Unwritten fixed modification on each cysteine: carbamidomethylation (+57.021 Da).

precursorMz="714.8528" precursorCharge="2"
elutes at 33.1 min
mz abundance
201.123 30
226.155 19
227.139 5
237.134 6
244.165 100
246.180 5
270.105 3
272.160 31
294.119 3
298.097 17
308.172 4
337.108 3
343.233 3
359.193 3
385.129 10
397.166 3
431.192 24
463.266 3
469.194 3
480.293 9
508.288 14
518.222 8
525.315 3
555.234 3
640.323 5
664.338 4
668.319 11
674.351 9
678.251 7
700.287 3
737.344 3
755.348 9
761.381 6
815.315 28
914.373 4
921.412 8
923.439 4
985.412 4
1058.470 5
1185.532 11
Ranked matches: {"SLAVHCSPAFDPK": "99%"}
Modified residues: only the fixed ones; Calculated mass: 1427.6867 Da; Share of listed intensity explained: 80%; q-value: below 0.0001; Protein match: Putative 40S ribosomal protein S11 (LMXM_20_1650, E9AUU6); Residues: 89-101; Residues whose order the peaks leave open: S1-L2, P8-A9, P12-K13
Assignments: 244.17 [y2+] | 359.19 [y3+] | 674.35 [y6+] | 761.38 [y7+] | 921.41 [y8+] | 1058.47 [y9+] | 201.12 [b2+] | 272.16 [b3+] | 508.29 [b5+] | 668.32 [b6+] | 755.35 [b7+] | 923.44 [b9+] | 1185.53 [b11+] | 226.16 [y2-H2O+] | 227.14 [y2-NH3+] | 737.34 [b7-H2O+] | 480.29 [a5+] | 640.32 [a6+] | 237.13 [internal VH] | 298.10 [internal HC] | 308.17 [internal AVH] | 385.13 [internal HCS] | 397.17 [internal VHC] | 431.19 [internal PAFD]

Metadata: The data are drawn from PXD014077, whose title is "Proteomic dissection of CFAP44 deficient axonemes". The biological material was derived from Leishmania mexicana MHOM/GT/2001/U1103. The study asks how loss of the axonemal protein CFAP44 changes the protein composition of the Leishmania mexicana flagellar axoneme. Flagellar skeletons were purified from CFAP44 knockout promastigotes and the parental Cas9 T7 line and compared by label-free quantitative proteomics. Recorded for this sample: strain: MHOM/GT/2001/U1103 Cas9 T7; material: flagellar skeletons (axonemes) of promastigotes; genotype: parental (Cas9 T7); extract: detergent- and salt-insoluble flagellar skeleton fraction. The digesting enzyme was trypsin. Instrument used: Q Exactive. Fragmentation used: HCD.